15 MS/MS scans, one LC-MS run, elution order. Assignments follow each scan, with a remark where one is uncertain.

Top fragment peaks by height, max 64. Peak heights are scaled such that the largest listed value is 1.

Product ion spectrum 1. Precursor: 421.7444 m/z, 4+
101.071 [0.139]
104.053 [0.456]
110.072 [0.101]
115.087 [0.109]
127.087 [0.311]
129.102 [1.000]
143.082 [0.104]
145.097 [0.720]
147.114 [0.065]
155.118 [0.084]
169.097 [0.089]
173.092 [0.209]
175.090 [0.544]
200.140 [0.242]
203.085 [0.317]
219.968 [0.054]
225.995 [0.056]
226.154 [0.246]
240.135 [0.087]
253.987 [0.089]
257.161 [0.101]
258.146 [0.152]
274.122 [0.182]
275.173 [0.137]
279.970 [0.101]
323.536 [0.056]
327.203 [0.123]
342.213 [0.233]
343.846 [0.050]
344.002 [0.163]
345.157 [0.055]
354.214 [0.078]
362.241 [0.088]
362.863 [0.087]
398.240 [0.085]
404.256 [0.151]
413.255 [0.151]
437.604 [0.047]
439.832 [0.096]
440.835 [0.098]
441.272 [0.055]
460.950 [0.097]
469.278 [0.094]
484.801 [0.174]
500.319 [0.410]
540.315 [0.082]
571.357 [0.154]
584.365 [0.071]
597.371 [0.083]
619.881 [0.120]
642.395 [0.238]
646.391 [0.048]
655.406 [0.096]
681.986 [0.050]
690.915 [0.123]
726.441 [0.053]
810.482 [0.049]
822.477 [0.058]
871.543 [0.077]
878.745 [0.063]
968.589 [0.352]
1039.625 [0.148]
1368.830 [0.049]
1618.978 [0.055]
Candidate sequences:
1) TAMAAAKAPTKAAPKQK (0.99)
Ion assignments: 101.071 -> immonium Q | 104.053 -> immonium M | 129.102 -> y1-H2O | 145.097 -> a2 | 147.114 -> y1 | 173.092 -> b2 | 240.135 -> internal AAP | 257.161 -> y2-H2O | 258.146 -> y2-NH3 | 274.122 -> internal AMA | 275.173 -> y2 | 323.536 -> y9+++ | 327.203 -> internal PTK | 342.213 -> internal AAAK | 345.157 -> internal AMAA | 354.214 -> internal PKQ | 398.240 -> internal KAPT | 460.950 -> y14+++ | 469.278 -> internal PTKAA | 484.801 -> y9++ | 500.319 -> y4 | 571.357 -> y5 | 584.365 -> y11++ | 619.881 -> y12++ | 642.395 -> y6 | 646.391 -> y13-H2O++ | 655.406 -> y13++ | 690.915 -> y14++ | 871.543 -> y8 | 968.589 -> y9 | 1039.625 -> y10

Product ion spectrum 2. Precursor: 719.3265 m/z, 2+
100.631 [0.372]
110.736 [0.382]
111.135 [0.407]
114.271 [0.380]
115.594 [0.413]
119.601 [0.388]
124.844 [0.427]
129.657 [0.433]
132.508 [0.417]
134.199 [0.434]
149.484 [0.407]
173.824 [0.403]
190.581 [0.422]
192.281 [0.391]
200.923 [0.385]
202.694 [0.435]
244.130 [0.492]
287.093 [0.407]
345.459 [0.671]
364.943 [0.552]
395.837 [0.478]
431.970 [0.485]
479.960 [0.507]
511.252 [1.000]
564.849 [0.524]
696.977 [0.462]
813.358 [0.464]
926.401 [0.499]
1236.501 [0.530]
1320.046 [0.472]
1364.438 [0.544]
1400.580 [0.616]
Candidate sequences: unassigned

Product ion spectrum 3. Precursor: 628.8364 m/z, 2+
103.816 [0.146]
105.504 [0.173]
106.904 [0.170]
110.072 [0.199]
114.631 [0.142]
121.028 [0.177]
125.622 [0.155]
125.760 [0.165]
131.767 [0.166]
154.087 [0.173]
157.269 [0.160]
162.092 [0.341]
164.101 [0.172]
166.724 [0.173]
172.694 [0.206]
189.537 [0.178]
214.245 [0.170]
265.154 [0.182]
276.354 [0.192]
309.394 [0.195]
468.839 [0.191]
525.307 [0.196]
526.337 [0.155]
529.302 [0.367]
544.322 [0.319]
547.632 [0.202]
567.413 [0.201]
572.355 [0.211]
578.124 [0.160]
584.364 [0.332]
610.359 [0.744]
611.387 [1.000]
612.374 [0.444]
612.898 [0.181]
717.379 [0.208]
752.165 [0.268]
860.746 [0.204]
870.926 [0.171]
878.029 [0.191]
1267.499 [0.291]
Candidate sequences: unassigned

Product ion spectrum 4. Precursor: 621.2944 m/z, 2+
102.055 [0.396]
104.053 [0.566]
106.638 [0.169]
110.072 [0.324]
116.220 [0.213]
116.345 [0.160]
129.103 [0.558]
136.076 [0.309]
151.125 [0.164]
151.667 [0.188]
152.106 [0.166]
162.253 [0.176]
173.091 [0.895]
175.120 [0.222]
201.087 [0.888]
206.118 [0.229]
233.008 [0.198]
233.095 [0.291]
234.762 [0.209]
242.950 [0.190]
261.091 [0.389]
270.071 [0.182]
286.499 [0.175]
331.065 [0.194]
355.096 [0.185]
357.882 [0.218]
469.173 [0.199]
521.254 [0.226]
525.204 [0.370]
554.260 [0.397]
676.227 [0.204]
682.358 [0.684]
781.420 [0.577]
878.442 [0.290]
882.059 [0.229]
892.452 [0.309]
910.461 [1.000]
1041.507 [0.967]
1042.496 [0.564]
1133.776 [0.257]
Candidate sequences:
1) AEMEVKRESY (0.95)
Ion assignments: 102.055 -> immonium E | 104.053 -> immonium M | 136.076 -> immonium Y | 173.091 -> a2 | 201.087 -> b2 | 233.095 -> internal EM-CO | 261.091 -> internal EM | 521.254 -> y8++ | 554.260 -> y4 | 682.358 -> y5 | 781.420 -> y6 | 892.452 -> y7-H2O | 910.461 -> y7 | 1041.507 -> y8 | 1042.496 -> b9-H2O

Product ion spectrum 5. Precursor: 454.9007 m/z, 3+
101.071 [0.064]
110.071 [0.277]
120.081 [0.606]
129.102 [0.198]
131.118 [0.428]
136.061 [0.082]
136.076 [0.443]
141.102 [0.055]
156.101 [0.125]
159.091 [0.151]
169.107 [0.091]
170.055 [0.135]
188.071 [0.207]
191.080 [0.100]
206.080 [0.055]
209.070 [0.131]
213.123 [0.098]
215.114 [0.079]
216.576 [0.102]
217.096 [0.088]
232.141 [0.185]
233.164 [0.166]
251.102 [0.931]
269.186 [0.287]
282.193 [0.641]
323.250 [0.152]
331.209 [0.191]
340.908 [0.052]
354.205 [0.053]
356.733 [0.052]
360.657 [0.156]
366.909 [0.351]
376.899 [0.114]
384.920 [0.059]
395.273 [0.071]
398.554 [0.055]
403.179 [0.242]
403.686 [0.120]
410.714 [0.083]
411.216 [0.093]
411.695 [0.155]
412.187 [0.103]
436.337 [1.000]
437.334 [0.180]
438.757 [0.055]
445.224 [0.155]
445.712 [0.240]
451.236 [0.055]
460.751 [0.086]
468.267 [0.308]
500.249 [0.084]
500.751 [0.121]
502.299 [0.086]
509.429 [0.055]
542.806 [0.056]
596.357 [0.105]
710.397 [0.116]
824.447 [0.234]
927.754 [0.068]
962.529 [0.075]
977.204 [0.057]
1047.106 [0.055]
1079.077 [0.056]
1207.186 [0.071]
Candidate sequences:
1) DYFLNNKHVGR (0.98)
Ion assignments: 110.071 -> immonium H | 120.081 -> immonium F | 136.076 -> immonium Y | 215.114 -> y2-NH3 | 232.141 -> y2 | 251.102 -> a2 | 331.209 -> y3 | 451.236 -> y4-NH3 | 460.751 -> y8-NH3++ | 468.267 -> y4 | 542.806 -> y9++ | 596.357 -> y5 | 824.447 -> y7

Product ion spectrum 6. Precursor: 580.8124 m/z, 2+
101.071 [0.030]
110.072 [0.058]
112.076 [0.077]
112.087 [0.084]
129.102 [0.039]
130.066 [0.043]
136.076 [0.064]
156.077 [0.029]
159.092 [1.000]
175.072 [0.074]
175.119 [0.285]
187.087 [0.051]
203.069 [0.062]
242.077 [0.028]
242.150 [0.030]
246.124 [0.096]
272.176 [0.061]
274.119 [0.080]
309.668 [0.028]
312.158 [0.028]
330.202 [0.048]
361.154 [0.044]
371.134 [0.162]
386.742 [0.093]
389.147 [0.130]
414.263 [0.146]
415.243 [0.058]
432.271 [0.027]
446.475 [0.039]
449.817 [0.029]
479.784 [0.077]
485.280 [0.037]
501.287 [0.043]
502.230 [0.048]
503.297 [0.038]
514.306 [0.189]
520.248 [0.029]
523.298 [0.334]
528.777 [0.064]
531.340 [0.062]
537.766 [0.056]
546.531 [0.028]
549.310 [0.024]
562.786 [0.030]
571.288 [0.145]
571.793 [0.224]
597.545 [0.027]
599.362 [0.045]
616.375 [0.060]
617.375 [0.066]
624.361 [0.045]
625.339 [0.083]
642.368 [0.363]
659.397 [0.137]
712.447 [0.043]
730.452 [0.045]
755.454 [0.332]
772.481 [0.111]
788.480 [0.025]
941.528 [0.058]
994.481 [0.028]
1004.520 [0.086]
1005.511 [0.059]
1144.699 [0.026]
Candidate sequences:
1) DSWLQVTRR (0.99)
Ion assignments: 101.071 -> immonium Q | 112.087 -> immonium R-NH3 | 159.092 -> immonium W | 175.072 -> a2 | 175.119 -> y1 | 203.069 -> b2 | 242.150 -> internal LQ | 246.124 -> internal SW-CO | 274.119 -> internal SW | 330.202 -> y5++ | 361.154 -> a3 | 371.134 -> b3-H2O | 386.742 -> y6++ | 389.147 -> b3 | 414.263 -> y3-H2O | 415.243 -> y3-NH3 | 432.271 -> y3 | 479.784 -> y7++ | 502.230 -> b4 | 514.306 -> y4-NH3 | 523.298 -> y8++ | 531.340 -> y4 | 642.368 -> y5-NH3 | 659.397 -> y5 | 755.454 -> y6-NH3 | 772.481 -> y6 | 941.528 -> y7-NH3

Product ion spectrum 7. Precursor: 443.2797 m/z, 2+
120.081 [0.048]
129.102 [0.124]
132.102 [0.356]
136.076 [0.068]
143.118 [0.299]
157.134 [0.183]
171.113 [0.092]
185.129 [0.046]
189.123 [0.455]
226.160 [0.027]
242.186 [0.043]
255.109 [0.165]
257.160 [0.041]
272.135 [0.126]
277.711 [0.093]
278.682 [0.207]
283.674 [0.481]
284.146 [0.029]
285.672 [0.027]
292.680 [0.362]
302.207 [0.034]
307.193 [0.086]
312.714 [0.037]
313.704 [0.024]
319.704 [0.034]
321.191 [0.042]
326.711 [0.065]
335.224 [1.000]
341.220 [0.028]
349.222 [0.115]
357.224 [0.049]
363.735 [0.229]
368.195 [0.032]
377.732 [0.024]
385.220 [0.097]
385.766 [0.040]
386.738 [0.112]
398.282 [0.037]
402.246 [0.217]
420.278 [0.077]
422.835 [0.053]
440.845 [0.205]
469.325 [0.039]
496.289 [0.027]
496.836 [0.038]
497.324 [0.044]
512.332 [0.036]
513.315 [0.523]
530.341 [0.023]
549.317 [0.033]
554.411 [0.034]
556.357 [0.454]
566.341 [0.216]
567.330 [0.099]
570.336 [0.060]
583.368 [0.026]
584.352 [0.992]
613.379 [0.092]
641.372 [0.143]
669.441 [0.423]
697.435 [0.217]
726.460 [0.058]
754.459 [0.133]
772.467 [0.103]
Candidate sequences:
1) DRLKAIGL (0.90)
Ion assignments: 132.102 -> y1 | 157.134 -> internal AI-CO | 171.113 -> y2-H2O | 185.129 -> internal AI | 189.123 -> y2 | 242.186 -> internal LK | 255.109 -> b2-NH3 | 257.160 -> b4++ | 272.135 -> b2 | 283.674 -> b5-H2O++ | 292.680 -> b5++ | 302.207 -> y3 | 349.222 -> b6++ | 357.224 -> a3 | 368.195 -> b3-NH3 | 377.732 -> b7++ | 385.220 -> b3 | 385.766 -> y7++ | 469.325 -> internal RLKA | 496.289 -> b4-NH3 | 513.315 -> b4 | 556.357 -> a5 | 566.341 -> b5-H2O | 567.330 -> b5-NH3 | 584.352 -> b5 | 669.441 -> a6 | 697.435 -> b6 | 726.460 -> a7 | 754.459 -> b7

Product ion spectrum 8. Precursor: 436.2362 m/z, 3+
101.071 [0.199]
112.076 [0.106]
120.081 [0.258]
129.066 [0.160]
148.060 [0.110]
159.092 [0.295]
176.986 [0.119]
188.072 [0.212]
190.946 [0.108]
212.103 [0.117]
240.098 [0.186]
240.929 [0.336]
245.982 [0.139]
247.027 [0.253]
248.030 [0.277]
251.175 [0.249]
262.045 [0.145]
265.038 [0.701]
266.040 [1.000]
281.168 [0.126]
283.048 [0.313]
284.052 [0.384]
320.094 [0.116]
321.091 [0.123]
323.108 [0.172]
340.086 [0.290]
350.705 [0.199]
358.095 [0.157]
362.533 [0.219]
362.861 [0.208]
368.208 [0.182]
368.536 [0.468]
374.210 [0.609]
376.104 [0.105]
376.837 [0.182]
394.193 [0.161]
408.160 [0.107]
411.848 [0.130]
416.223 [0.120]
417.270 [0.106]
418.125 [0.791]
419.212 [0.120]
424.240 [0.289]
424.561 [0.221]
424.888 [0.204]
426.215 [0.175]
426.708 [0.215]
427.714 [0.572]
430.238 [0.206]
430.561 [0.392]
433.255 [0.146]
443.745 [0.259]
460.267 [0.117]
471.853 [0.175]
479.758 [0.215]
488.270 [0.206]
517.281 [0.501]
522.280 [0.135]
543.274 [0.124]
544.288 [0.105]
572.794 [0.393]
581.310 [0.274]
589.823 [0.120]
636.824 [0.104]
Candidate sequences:
1) QQFRMRVRW (0.75)
Ion assignments: 101.071 -> a1 | 120.081 -> immonium F | 159.092 -> immonium W | 240.098 -> b2-NH3 | 374.210 -> y5++ | 430.238 -> precursor-H2O+++ | 430.561 -> precursor-NH3+++ | 443.745 -> y6-NH3++ | 460.267 -> y3 | 517.281 -> y7-NH3++ | 543.274 -> b4-NH3 | 581.310 -> y8-NH3++ | 589.823 -> y8++

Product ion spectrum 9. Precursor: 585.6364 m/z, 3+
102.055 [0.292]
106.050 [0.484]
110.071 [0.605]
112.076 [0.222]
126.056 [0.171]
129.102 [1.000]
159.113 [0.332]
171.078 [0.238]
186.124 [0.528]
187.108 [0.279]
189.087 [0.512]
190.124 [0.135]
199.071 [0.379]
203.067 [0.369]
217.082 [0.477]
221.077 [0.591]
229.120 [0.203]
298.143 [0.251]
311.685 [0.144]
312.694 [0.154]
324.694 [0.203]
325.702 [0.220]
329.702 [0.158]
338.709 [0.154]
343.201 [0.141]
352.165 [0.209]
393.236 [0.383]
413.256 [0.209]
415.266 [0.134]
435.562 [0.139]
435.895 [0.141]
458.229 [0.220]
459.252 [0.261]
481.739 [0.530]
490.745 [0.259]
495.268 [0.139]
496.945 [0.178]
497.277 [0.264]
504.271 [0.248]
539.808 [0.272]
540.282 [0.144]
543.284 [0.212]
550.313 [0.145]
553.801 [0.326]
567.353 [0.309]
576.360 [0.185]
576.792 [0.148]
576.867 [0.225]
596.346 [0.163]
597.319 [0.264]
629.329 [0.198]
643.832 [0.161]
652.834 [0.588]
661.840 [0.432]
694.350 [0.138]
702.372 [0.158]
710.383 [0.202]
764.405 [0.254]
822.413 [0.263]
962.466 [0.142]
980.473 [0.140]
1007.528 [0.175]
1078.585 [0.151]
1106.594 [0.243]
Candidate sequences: no confident match

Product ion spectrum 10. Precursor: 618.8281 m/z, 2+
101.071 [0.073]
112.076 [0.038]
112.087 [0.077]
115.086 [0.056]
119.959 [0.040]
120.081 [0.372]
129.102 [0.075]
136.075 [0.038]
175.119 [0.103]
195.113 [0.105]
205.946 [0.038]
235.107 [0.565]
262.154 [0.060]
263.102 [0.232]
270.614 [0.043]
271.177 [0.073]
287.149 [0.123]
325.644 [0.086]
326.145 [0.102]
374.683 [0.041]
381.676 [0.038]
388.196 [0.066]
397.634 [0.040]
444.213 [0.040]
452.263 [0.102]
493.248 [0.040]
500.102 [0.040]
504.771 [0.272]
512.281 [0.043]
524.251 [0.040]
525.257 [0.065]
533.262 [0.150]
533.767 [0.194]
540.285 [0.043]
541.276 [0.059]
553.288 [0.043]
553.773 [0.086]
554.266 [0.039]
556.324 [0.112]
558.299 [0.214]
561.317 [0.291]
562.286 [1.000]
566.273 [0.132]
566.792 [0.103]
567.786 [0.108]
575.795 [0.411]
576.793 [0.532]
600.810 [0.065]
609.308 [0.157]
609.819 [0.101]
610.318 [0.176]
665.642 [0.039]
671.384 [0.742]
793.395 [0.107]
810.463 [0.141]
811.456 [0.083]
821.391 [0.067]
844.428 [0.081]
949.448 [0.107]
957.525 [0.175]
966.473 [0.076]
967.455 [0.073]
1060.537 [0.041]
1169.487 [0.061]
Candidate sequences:
1) DFFRPSAQRL (0.95)
Ion assignments: 101.071 -> immonium Q | 112.087 -> immonium R-NH3 | 120.081 -> immonium F | 235.107 -> a2 | 263.102 -> b2 | 271.177 -> y2-NH3 | 553.288 -> b9++ | 556.324 -> y5-H2O | 561.317 -> y9++ | 566.273 -> b4 | 609.819 -> precursor-H2O++ | 610.318 -> precursor-NH3++ | 671.384 -> y6 | 793.395 -> a7 | 810.463 -> y7-NH3 | 821.391 -> b7 | 949.448 -> b8 | 957.525 -> y8-NH3

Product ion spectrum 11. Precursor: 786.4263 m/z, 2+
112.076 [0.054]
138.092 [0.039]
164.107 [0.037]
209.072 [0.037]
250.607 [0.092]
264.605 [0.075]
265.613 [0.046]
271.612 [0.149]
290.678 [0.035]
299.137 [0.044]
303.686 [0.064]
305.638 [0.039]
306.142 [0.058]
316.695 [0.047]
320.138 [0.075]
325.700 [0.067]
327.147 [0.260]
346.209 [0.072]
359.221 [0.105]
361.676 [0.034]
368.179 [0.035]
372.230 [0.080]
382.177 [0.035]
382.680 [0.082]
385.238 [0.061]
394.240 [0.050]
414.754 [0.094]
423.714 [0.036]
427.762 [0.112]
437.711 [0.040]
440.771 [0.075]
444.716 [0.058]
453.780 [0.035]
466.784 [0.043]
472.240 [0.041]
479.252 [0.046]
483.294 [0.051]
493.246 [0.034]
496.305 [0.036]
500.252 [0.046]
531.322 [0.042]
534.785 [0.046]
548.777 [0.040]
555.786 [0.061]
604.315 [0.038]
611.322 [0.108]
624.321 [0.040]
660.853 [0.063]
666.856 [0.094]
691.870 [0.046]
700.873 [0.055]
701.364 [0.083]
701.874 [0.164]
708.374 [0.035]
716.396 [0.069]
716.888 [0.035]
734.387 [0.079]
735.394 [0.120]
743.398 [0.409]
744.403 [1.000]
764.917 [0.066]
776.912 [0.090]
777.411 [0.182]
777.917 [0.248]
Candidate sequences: no peptide assigned

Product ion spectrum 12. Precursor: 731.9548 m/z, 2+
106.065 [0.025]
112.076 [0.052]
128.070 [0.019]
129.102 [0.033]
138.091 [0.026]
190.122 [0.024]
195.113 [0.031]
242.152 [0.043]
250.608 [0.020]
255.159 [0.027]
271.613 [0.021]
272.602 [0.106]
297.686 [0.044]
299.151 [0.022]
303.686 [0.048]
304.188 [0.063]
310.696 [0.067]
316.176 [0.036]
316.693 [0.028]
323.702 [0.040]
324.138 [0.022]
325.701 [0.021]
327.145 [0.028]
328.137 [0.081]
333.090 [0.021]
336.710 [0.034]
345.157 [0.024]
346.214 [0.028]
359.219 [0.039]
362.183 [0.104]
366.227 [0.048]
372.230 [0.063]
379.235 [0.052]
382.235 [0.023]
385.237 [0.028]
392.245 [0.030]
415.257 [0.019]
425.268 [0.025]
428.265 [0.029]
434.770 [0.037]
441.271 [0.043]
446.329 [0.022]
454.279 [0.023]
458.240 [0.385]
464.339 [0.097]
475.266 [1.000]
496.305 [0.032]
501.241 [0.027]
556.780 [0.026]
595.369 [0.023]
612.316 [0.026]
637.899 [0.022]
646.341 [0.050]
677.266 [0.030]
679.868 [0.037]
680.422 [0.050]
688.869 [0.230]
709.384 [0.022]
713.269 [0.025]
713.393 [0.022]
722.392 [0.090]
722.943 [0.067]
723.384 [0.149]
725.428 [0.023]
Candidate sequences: unidentified

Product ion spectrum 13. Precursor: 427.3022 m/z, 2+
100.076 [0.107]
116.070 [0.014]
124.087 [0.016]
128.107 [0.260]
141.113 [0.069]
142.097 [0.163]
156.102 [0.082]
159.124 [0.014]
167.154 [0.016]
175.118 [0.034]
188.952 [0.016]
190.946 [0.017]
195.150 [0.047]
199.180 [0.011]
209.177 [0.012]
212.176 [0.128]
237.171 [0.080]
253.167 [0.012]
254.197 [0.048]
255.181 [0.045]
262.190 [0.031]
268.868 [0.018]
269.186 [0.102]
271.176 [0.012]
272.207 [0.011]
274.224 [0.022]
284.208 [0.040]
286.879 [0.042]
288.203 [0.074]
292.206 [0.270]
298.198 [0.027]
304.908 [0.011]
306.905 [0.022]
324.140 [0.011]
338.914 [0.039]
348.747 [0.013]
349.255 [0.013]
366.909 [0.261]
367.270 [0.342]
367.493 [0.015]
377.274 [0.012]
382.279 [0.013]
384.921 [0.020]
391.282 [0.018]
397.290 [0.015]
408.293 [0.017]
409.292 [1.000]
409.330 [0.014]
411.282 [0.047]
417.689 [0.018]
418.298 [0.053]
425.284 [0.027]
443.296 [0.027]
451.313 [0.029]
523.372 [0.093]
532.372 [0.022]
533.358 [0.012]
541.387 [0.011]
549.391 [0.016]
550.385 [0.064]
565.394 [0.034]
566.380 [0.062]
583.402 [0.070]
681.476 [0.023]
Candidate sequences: not identified

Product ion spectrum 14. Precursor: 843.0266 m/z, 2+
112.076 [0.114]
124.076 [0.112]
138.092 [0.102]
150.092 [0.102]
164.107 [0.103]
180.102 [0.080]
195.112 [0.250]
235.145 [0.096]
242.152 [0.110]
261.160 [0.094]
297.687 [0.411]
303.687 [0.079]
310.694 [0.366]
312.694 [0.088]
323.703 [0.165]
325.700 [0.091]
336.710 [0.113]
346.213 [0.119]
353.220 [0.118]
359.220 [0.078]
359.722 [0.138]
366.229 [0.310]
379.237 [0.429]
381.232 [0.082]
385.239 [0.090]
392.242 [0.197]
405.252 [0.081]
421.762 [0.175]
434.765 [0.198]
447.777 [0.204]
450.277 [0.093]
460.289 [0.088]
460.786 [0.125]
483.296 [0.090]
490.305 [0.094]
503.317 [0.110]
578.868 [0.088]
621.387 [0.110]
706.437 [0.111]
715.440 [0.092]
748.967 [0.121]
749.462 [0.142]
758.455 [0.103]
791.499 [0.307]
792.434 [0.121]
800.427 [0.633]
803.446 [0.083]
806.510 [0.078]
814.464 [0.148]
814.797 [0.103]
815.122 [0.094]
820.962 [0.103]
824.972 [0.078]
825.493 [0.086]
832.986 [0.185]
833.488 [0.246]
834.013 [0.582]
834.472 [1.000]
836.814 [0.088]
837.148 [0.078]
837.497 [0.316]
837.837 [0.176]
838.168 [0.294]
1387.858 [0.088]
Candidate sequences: unassigned

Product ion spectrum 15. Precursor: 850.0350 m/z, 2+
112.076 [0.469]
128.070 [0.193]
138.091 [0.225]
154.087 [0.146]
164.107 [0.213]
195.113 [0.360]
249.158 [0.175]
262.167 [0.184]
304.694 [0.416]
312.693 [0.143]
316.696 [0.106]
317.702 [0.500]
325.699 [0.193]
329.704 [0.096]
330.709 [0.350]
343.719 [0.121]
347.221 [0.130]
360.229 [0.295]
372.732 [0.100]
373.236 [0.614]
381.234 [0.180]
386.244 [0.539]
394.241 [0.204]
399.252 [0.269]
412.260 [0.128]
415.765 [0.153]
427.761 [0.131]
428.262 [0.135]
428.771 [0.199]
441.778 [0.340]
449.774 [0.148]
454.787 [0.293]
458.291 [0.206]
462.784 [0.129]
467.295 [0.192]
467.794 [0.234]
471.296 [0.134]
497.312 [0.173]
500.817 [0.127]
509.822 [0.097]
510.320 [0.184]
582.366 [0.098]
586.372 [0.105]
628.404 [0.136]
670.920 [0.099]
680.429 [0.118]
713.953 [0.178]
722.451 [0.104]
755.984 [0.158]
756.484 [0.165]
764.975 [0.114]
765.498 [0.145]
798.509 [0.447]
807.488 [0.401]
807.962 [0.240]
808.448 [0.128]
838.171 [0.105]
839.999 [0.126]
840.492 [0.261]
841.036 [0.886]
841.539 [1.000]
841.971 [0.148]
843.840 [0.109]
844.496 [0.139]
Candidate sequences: unassigned

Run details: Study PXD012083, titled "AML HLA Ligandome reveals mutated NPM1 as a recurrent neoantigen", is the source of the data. The analysed material came from Homo sapiens. Cell lysis, HLA class I capture with W6/32 or HLA-DR capture with L243 on Protein A Sepharose, acetic acid elution, MWCO filtration, C18 StageTip desalting; nanoLC-MS/MS on in-house C18 columns, Orbitrap Elite (patients) or Fusion Lumos (cell lines). Sample conditions: material: peripheral blood mononuclear cells; clinical group: acute myeloid leukemia; extract: HLA-bound peptides (immunoprecipitation). These are peptides measured without any protease digest. The experiment used HCD for fragmentation.